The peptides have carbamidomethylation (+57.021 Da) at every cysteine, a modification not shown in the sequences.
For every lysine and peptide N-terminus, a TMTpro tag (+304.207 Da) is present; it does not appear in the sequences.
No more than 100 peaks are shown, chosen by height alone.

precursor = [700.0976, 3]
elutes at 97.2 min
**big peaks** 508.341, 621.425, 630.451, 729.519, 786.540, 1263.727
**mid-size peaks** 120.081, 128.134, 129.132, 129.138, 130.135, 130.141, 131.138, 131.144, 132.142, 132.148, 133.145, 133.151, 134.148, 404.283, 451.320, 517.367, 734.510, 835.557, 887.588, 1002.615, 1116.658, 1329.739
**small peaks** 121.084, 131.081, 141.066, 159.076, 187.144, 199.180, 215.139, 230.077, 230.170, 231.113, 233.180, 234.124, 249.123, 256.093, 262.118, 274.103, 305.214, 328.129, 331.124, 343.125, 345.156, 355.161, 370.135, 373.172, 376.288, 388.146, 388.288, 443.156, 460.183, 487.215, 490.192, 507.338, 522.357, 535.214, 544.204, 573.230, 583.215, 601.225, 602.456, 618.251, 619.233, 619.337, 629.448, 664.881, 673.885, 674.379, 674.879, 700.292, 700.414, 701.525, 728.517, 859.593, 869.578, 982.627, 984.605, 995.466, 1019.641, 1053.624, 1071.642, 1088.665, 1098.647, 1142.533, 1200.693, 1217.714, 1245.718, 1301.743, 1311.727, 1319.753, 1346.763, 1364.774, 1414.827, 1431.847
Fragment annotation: 508.34 [y2]; 729.52 [b4]; 630.45 [b3]; 621.43 [y3]; 786.54 [b5]; 1263.73 [b9]; 517.37 [b2]; 120.08 [immonium F]; 1002.62 [b7]; 1116.66 [b8]; 451.32 [y1]; 128.13 [tag reporter]; 130.14 [tag reporter]; 129.14 [tag reporter]; 129.13 [tag reporter]; 734.51 [y4]; 133.15 [tag reporter]; 132.15 [tag reporter]; 404.28 [b1]; 130.14 [tag reporter]; 134.15 [tag reporter]; 133.15 [tag reporter]; 887.59 [b6]; 131.14 [tag reporter]; 835.56 [y5]; 131.14 [tag reporter]; 132.14 [tag reporter]; 1098.65 [b8-H2O]; 1346.76 [b10-H2O]; 1364.77 [b10]; 984.61 [b7-H2O]; 388.15 [GTDN internal]; 256.09 [GTD-H2O internal]; 305.21 [whole tag]; 187.14 [TL-CO internal]; 869.58 [b6-H2O]; 331.12 [TDN internal]; 230.08 [DN internal]; 602.46 [a3]; 376.29 [a1]; 701.53 [a4]; 373.17 [VGTD internal]; 215.14 [TL internal]; 159.08 [GT internal]; 859.59 [a6]; 262.12 [NF internal]; 231.11 [FT-H2O internal]; 131.08 [GT-CO internal]; 1088.67 [a8]; 121.08 [immonium F M+1]; 274.10 [GTD internal]; 1245.72 [b9-H2O]; 234.12 [NF-CO internal]; 249.12 [FT internal]; 141.07 [GT-H2O internal]; 982.63 [y6]
Likeliest peptide: VLLVGTDNFTLLGK
Est. probability: 0.99
Chemical formula: C85[13C]14H166N18[15N]4O26 | Precursor mass error: +0.7 ppm | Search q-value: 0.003 | Protein's organism: Rattus norvegicus | Observed mass: 2097.271 Da | Residues the ladder does not order: none

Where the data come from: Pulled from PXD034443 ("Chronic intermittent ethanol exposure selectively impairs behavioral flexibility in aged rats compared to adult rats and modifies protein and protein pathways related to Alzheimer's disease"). The sample comes from Rattus norvegicus. Recorded for this sample: material: hippocampus; time: aged (70 weeks old at start); tmt mix: ethanol gavage and water gavage rats; fraction: 22. Protease used: trypsin. Recorded on Q Exactive HF.